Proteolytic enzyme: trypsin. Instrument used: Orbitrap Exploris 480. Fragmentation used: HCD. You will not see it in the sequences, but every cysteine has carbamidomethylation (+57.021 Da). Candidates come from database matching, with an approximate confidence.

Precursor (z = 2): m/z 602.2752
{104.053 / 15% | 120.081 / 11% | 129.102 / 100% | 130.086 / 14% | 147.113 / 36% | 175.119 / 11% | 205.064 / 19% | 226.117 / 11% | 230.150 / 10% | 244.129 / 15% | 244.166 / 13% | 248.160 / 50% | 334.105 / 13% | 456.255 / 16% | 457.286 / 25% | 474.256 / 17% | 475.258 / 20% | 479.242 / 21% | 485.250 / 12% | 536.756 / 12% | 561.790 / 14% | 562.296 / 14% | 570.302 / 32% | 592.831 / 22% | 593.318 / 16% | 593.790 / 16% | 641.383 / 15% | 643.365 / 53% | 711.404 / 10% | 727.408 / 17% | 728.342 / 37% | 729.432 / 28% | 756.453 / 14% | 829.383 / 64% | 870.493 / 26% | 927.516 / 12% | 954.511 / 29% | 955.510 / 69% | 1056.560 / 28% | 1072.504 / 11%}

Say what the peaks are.
ion	m/z
y1	175.119
y3	485.250
y6	728.342
y7	829.383
y8++	479.242
y9	1072.504
y9++	536.756
imm. M	104.053
imm. F	120.081

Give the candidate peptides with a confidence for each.
MDKTGADFYR, 99%
Likely interfering peptide: M(ox)GENIWGRPK (2+), giving y1 147.113, b2 205.064, y2 244.166, b3 334.105, y4 457.286, y5 643.365, y6 756.453, y7 870.493, y9 1056.560